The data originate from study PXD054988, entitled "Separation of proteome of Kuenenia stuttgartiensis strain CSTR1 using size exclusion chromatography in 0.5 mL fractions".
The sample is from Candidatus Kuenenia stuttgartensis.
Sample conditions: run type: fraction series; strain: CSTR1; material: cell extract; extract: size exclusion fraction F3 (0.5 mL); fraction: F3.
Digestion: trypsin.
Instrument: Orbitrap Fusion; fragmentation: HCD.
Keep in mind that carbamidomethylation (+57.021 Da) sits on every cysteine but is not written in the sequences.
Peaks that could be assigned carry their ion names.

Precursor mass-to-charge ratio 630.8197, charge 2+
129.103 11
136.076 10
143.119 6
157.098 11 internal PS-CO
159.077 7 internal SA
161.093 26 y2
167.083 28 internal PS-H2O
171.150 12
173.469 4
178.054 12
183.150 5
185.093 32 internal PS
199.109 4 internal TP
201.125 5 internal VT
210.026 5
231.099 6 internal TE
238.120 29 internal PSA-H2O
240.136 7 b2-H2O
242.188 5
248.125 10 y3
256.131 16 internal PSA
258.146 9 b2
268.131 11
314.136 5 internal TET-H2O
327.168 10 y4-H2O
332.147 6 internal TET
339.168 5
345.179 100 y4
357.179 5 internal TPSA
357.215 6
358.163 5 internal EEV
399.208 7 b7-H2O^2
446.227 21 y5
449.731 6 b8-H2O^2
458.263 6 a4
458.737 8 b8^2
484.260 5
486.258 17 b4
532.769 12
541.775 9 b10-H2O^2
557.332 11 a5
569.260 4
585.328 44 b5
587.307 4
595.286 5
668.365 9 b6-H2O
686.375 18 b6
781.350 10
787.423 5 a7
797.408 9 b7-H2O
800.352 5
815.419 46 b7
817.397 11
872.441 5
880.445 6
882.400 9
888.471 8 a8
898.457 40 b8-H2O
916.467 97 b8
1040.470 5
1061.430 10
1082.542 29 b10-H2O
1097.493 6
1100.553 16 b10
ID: KEEVVTETPSAA
Confidence: 0.99
Modifications: none
Formula: C53H89N13O22
Error: +0.3 ppm
Explained intensity: 79%
Bonds covered: 8 of 11
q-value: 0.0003
Neutral mass: 1259.625 Da
Specificity: one end was not made by the enzyme